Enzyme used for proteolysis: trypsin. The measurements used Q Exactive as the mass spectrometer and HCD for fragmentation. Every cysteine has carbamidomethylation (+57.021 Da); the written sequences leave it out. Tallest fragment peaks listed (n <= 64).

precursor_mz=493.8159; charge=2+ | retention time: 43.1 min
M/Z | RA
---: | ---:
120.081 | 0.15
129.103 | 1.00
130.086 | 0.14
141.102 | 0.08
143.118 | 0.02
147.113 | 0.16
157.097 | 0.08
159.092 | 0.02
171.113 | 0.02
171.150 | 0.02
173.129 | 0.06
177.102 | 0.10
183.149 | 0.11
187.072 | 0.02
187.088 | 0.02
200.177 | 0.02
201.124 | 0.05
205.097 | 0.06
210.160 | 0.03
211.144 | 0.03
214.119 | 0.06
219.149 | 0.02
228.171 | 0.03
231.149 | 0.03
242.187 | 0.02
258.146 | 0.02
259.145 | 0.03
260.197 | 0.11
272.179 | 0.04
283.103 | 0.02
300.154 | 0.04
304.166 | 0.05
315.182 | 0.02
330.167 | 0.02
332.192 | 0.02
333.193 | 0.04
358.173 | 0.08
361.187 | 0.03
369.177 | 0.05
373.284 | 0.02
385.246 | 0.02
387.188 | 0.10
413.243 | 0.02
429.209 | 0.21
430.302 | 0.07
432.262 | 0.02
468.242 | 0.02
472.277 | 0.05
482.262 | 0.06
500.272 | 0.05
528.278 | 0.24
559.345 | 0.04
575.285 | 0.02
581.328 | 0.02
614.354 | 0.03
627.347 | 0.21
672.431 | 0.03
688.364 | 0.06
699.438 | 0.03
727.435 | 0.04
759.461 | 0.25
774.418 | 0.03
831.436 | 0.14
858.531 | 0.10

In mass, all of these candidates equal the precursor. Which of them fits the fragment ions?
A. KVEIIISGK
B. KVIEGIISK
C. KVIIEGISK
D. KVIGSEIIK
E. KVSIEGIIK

E

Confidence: confident, 99%
Labelled peaks:
y1-H2O 129.103
y1-NH3 130.086
y1 147.113
a2 200.177
b2-H2O 210.160
b2-NH3 211.144
b2 228.171
y2-H2O 242.187
y2 260.197
int. IEG 300.154
int. SIE 330.167
y3 373.284
int. SIEG 387.188
int. IEGI 413.243
y4 430.302
y5 559.345
b6 614.354
y6 672.431
a7 699.438
b7 727.435
y7 759.461
y8 858.531